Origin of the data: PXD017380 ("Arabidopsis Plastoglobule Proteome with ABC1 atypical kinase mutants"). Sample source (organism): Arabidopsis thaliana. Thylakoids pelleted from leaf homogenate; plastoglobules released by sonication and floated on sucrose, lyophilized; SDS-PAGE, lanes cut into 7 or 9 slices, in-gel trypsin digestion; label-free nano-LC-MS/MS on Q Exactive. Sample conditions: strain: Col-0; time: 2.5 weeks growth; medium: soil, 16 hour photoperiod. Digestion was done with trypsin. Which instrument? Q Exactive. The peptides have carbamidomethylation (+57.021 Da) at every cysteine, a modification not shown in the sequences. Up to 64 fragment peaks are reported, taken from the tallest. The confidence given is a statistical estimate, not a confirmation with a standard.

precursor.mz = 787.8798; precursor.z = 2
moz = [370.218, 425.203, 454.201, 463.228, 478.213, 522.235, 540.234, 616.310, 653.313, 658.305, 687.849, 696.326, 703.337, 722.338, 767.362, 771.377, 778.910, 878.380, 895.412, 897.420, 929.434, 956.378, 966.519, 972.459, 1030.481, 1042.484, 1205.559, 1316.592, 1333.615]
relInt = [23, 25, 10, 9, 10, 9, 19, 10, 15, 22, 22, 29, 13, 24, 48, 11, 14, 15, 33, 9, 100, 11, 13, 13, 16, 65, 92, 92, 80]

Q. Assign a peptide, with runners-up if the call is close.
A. LQQYFQNLDYDK (confident, 99%)

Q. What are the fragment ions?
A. 425.203 = y3 +YDK | 540.234 = y4 +D | 653.313 = y5 +L | 767.362 = y6 +N | 895.412 = y7 +Q | 1042.484 = y8 +F | 1205.559 = y9 +Y | 1333.615 = y10 +Q | 878.380 = y7-NH3 | 1316.592 = y10-NH3 | 658.305 = y10-H2O++ | 722.338 = y11-H2O++

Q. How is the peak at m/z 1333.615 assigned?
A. m/z 1333.615 is y10: the last 10 residues (QYFQNLDYDK), charge 1+.